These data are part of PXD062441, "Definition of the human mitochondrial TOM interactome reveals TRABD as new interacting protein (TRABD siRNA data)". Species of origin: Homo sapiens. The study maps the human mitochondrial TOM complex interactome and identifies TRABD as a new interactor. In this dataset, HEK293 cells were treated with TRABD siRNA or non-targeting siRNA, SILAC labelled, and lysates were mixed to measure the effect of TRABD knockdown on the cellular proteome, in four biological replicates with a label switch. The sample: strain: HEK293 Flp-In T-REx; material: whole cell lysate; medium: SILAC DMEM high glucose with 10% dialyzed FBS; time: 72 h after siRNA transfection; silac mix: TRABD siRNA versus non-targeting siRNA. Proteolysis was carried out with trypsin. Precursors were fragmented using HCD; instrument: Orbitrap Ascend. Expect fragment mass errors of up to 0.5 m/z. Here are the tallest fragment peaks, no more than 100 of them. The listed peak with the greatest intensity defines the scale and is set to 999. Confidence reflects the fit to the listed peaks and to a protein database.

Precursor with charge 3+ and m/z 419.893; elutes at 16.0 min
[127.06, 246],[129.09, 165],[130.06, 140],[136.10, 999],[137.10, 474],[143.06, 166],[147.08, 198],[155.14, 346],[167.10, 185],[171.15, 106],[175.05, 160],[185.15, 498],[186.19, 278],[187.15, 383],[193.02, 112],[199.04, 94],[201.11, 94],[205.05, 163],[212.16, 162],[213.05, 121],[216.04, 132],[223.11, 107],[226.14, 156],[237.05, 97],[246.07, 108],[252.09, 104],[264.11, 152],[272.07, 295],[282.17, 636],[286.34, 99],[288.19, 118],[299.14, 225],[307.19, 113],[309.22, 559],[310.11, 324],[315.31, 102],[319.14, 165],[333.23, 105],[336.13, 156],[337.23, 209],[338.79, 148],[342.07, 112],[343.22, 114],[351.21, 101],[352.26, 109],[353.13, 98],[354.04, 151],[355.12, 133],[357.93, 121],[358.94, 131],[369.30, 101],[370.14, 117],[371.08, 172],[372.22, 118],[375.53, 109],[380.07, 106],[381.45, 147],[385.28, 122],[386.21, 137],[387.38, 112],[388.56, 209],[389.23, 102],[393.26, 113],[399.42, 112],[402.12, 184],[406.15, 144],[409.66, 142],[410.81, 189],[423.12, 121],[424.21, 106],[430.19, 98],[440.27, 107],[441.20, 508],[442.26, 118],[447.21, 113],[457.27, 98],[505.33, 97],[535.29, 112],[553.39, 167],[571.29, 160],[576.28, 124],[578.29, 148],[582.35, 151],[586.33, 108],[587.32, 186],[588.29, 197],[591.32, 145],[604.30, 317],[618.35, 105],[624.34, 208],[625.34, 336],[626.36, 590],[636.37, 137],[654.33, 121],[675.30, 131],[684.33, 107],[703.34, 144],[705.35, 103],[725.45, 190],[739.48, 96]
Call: K[+8.0142]LSSETYSQAK[+8.0142]
How sure: 0.99
PTMs: a heavy SILAC label on K1 and a heavy SILAC label on K11
Chemical formula: C41[13C]12H88N10[15N]4O20
Calculated mass: 1256.6583 Da
Backbone bonds with an ion: 5 of 10
Species: Homo sapiens
Observed mass: 1256.657 Da
Order not fixed by the main ion series: K1-E5, S8-Q9
Fragment assignments: 155.14 = y1, 226.14 = y2, 441.20 = y4, 604.30 = y5, 705.35 = y6, 553.39 = b5, 654.33 = b6, 309.22 = a3, 136.10 = imm. Y, 442.26 = y4 iso1